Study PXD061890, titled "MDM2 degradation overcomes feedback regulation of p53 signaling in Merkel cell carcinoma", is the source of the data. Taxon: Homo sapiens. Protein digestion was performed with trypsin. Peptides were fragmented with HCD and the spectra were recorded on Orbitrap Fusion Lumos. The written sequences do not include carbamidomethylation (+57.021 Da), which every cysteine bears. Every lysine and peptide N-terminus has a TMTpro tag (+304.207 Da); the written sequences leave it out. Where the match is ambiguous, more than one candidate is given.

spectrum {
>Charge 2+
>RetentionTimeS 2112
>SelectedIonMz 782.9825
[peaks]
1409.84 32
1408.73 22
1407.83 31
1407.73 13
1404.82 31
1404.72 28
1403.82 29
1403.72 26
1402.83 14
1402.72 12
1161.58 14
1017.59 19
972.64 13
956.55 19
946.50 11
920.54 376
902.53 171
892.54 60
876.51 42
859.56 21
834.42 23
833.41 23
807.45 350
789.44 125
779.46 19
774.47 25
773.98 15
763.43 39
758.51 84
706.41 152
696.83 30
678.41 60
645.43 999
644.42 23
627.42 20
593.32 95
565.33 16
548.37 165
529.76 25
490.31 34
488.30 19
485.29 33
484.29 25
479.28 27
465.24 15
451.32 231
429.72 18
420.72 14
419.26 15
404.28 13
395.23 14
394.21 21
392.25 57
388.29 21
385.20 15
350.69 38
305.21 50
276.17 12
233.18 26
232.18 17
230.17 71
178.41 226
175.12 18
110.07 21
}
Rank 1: SSNLTLPPK
Match probability: 0.99
PTMs: only the fixed ones | Precursor mass error: +1.5 ppm | Explained intensity: 73% | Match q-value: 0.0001
Annotated peaks: tag ion at 305.21 | b1 at 392.25 | y1 at 451.32 | b2 at 479.28 | y2 at 548.37 | a3 at 565.33 | b3 at 593.32 | y3-H2O at 627.42 | y3 at 645.43 | a4 at 678.41 | b4 at 706.41 | y4 at 758.51 | precursor-H2O 2+ at 773.98 | precursor-NH3 2+ at 774.47 | a5 at 779.46 | b5-H2O at 789.44 | b5 at 807.45 | y5 at 859.56 | a6 at 892.54 | b6-H2O at 902.53 | b6 at 920.54 | y6 at 972.64 | b7 at 1017.59